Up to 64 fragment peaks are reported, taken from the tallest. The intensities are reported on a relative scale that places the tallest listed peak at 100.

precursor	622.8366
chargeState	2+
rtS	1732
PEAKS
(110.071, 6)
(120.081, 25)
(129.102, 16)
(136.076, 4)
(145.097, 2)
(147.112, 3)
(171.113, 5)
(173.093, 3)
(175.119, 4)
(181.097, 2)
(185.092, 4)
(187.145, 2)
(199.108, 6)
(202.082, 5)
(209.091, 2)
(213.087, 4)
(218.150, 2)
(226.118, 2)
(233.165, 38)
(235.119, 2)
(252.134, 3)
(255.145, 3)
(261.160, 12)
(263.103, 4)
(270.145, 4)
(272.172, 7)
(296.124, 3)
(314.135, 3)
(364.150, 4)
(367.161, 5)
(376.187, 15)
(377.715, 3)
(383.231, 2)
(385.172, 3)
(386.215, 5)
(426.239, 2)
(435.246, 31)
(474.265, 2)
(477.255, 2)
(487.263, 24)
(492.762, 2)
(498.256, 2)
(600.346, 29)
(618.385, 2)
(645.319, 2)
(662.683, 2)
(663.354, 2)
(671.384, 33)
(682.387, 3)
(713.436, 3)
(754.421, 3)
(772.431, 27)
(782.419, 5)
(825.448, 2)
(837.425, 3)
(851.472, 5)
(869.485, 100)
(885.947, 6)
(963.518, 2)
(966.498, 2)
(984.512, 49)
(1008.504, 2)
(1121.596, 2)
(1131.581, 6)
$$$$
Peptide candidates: {"LFDPTAITNPR": "99%"}
PTMs: none | Chemical formula: C56H89N15O17 | Calculated monoisotopic mass: 1243.6561 Da | Precursor mass error: +2.1 ppm | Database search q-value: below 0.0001 | From protein: Glutamyl aminopeptidase (Amuc_1103, B2UR44) | Observed mass: 1243.659 Da | Stretches of unproven order: none
Fragment ions: {"120.081": "immonium F", "145.097": "int TA-CO", "171.113": "int PT-CO", "173.093": "int TA", "175.119": "y1", "181.097": "int PT-H2O", "185.092": "int DP-CO", "199.108": "int PT", "213.087": "int DP", "233.165": "a2", "252.134": "int PTA-H2O", "255.145": "y2-NH3", "261.160": "b2", "263.103": "int FD", "270.145": "int PTA", "272.172": "y2", "296.124": "int DPT-H2O", "314.135": "int DPT", "376.187": "b3", "377.715": "y7-H2O²⁺", "383.231": "int PTAI", "385.172": "int DPTA", "386.215": "y3", "426.239": "y8-H2O²⁺", "435.246": "y8²⁺", "487.263": "y4", "492.762": "y9²⁺", "600.346": "y5", "645.319": "b6", "671.384": "y6", "754.421": "y7-H2O", "772.431": "y7", "851.472": "y8-H2O", "869.485": "y8", "966.498": "y9-H2O", "984.512": "y9", "1131.581": "y10"}

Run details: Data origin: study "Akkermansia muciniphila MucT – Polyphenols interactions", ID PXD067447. Material from Akkermansia muciniphila ATCC BAA-835 was analysed. The study examines how the gut bacterium Akkermansia muciniphila MucT adapts at the proteome level to dietary proanthocyanidins, with attention to iron acquisition and xenosiderophore uptake. Cultures were grown in basal medium with cranberry PACs, grape skin PACs, urolithin A or a vehicle control, in triplicate, and harvested after 12 and 21 hours. Sample conditions: strain: MucT (ATCC BAA-835); material: cells; medium: basal medium; treatment: vehicle control; time: 21 h. The peptides result from digestion with trypsin. MS2 spectra: HCD, acquired on Orbitrap Exploris 480.